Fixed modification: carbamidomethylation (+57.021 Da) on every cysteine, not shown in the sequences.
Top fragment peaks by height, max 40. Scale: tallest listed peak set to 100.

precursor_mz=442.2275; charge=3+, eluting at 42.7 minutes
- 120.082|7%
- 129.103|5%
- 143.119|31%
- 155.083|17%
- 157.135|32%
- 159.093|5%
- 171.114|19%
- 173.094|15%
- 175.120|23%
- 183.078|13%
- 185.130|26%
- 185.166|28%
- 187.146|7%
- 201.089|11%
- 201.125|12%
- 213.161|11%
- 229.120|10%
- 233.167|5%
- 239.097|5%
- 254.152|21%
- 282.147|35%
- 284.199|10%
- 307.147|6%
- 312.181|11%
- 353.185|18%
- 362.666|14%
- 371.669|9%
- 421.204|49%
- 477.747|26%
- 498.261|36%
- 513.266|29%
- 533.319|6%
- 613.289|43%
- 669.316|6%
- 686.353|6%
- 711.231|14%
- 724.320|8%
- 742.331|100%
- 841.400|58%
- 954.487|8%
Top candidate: EAVALVEDWHR
How sure: secure
Alternative assignments: none in contention
Explained intensity: 87% | Backbone bonds with an ion: 9 of 10 | Species: Homo sapiens | Precursor neutral mass: 1323.661 Da | Order not shown by the fragments: E1-A2
Interpreted peaks:
ion	m/z
y5	742.33
y6	841.40
y6^2+	421.20
y4	613.29
y3	498.26
b3-H2O	282.15
int. AL-CO	157.14
int. AV-CO	143.12
y8^2+	513.27
int. LV-CO	185.17
y7^2+	477.75
int. AL	185.13
y1	175.12
int. AV	171.11
b4-H2O	353.19
a2	173.09
y5-H2O^2+	362.67
b2-H2O	183.08
int. VE-CO	201.13
y2	312.18
int. LV	213.16
b2	201.09
int. VAL	284.20
int. VE	229.12
y5^2+	371.67
y5-H2O	724.32
y7	954.49
y4^2+	307.15
immonium W	159.09

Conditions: Sample species: Homo sapiens. Ion dissociation was performed by HCD.